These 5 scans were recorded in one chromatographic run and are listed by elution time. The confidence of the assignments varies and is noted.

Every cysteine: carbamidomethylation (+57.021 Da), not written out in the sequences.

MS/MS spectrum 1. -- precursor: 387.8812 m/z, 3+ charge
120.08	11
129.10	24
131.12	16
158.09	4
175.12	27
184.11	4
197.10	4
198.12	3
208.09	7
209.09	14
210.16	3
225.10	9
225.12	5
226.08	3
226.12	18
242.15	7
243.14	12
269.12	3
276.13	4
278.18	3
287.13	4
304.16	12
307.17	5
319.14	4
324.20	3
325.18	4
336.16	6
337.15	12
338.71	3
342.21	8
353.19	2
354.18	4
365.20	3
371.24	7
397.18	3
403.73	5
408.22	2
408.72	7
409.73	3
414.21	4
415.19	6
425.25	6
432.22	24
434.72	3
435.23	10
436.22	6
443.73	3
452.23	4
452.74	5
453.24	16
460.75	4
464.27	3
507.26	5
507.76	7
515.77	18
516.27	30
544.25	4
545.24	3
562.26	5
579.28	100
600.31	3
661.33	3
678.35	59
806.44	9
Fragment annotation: 120.08 -> F immonium, 158.09 -> y1-NH3, 175.12 -> y1, 225.12 -> b2-NH3, 242.15 -> b2, 243.14 -> int NK, 276.13 -> int FQ, 287.13 -> y2-NH3, 304.16 -> y2, 342.21 -> int NKV, 403.73 -> y6(2+), 414.21 -> y3-H2O, 415.19 -> y3-NH3, 432.22 -> y3, 460.75 -> y7(2+), 515.77 -> y8-H2O(2+), 516.27 -> y8-NH3(2+), 562.26 -> y4-NH3, 579.28 -> y4, 661.33 -> y5-NH3, 678.35 -> y5, 806.44 -> y6
ID: LQNKVFQER, firm, 99%
Chemical formula: C51H84N16O15
Calculated monoisotopic mass: 1160.6302 Da
Share of listed intensity explained: 59%
Precursor neutral mass: 1160.622 Da
Order not shown by the fragments: L1-Q2

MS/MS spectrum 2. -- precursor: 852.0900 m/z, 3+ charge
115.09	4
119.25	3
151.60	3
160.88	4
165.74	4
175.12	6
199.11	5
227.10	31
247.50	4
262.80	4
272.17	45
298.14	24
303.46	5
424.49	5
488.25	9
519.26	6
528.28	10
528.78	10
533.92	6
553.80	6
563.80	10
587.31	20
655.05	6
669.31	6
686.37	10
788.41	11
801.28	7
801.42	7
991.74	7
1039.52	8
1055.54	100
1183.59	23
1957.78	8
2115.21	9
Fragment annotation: 175.12 -> y1, 199.11 -> int PE-CO, 227.10 -> int PE, 272.17 -> y2, 298.14 -> int PEA, 488.25 -> y4, 528.28 -> y10(2+), 528.78 -> y10(2+)+i, 563.80 -> y11(2+), 587.31 -> y5, 686.37 -> y6, 1055.54 -> y10, 1183.59 -> b12-H2O
ID: KELQAEATVSGSPEAPGTNVVSEPR as its M+1 isotope, good, 85%
Chemical formula: C107H177N31O41
Calculated monoisotopic mass: 2552.2718 Da
Share of listed intensity explained: 71%
Precursor neutral mass: 2553.248 Da (M+1 peak)
Order not shown by the fragments: K1-E14, P16-N19, S22-E23

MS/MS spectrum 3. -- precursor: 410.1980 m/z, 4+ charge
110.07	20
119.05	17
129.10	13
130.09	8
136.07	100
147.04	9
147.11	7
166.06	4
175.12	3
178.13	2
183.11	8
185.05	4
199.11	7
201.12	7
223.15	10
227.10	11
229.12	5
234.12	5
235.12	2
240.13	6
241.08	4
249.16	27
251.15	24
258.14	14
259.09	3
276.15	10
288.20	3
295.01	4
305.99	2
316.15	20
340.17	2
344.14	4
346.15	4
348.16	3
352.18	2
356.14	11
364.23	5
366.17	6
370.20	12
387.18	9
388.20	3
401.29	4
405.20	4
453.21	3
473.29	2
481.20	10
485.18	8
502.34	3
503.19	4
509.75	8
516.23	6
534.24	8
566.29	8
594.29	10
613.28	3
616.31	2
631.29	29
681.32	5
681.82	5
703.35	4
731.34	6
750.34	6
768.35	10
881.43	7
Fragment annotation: 110.07 -> H immonium, 129.10 -> y1-H2O, 130.09 -> y1-NH3, 136.07 -> Y immonium, 147.11 -> y1, 199.11 -> int PE-CO, 201.12 -> int LD-CO, 223.15 -> int IH-CO, 227.10 -> int PE, 229.12 -> int LD, 235.12 -> int HP, 241.08 -> int EE-H2O, 249.16 -> a2, 251.15 -> int IH, 258.14 -> y2-H2O, 259.09 -> int EE, 276.15 -> y2, 316.15 -> y5(2+), 340.17 -> y8(3+), 344.14 -> int LDN(deam), 356.14 -> int PEE, 364.23 -> int IHL, 366.17 -> int N(deam)IH, 387.18 -> y3-H2O, 405.20 -> y3, 481.20 -> int DN(deam)IH, 485.18 -> int PEEE, 509.75 -> y8(2+), 516.23 -> y4-H2O, 534.24 -> y4, 566.29 -> y9(2+), 613.28 -> y5-H2O, 631.29 -> y5, 681.32 -> y11(2+), 681.82 -> b11(2+), 750.34 -> y6-H2O, 768.35 -> y6, 881.43 -> y7
ID: YLDN(deam)IHLHPEEEK, firm, 99%
Chemical formula: C73H108N18O25
Calculated monoisotopic mass: 1636.7733 Da
Share of listed intensity explained: 77%
Precursor neutral mass: 1636.763 Da
Order not shown by the fragments: Y1-L2, D3-N4

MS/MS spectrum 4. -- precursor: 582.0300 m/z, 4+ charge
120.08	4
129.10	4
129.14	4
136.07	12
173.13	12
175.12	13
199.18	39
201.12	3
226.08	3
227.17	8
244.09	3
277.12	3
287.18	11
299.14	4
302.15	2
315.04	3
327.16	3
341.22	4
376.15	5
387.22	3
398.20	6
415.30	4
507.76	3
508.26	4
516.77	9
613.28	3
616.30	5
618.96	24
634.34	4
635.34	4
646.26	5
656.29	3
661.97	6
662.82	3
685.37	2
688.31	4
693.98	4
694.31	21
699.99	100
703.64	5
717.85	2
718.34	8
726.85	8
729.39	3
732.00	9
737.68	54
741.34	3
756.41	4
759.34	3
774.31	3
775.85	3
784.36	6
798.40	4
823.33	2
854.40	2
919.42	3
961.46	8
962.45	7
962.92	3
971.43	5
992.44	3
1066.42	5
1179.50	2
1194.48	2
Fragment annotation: 136.07 -> Y immonium, 175.12 -> y1, 199.18 -> a2, 227.17 -> b2, 287.18 -> y4(2+), 387.22 -> y6(2+), 507.76 -> y8-H2O(2+), 508.26 -> y8-NH3(2+), 516.77 -> y8(2+), 618.96 -> y14(3+), 661.97 -> y15(3+), 662.82 -> y10(2+), 685.37 -> y5-NH3, 717.85 -> y11-H2O(2+), 718.34 -> y11-NH3(2+), 726.85 -> y11(2+), 756.41 -> y6-NH3, 775.85 -> y12-NH3(2+), 784.36 -> y12(2+), 919.42 -> y14-NH3(2+)
ID: ILN(deam)EMRDQYEQMAEKNRR, tentative, 50% / ILNEMRDQYEQMAEKNRR as its M+1 isotope, tentative, 45%
A deamidated peptide is hard to tell from a heavier isotope of the unmodified one.
Precursor neutral mass: 2324.091 Da

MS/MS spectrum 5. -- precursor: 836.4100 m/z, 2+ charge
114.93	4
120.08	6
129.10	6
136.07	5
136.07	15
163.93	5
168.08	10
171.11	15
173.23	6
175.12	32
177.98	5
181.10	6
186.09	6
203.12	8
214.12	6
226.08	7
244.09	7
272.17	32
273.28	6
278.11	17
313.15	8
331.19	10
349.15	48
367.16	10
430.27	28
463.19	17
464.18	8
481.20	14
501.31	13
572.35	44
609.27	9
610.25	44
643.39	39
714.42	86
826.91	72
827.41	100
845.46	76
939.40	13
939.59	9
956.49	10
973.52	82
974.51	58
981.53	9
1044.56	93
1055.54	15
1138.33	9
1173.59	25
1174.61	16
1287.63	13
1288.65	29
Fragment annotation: 168.08 -> b2-H2O, 175.12 -> y1, 186.09 -> b2, 214.12 -> int AAA, 226.08 -> int NE-H2O, 244.09 -> int NE, 313.15 -> int PTN, 367.16 -> b4-NH3, 430.27 -> y4, 481.20 -> b5-NH3, 501.31 -> y5, 572.35 -> y6, 609.27 -> b6-H2O, 610.25 -> b6-NH3, 643.39 -> y7, 714.42 -> y8, 826.91 -> p-H2O(2+), 827.41 -> p-NH3(2+), 845.46 -> y9, 939.40 -> b9-H2O, 956.49 -> y10-NH3, 973.52 -> y10, 1044.56 -> y11, 1173.59 -> y12, 1287.63 -> y13
ID: QGPTNEAQMAAAAALAR as its M+1 isotope, good, 90%
Chemical formula: C68H115N23O24S
Calculated monoisotopic mass: 1669.8206 Da
Share of listed intensity explained: 70%
Precursor neutral mass: 1670.805 Da (M+1 peak)
Order not shown by the fragments: Q1-G2, P3-T4, A14-A16

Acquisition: Biological source: Homo sapiens. Digestion was done with trypsin. Fragmentation was carried out by HCD.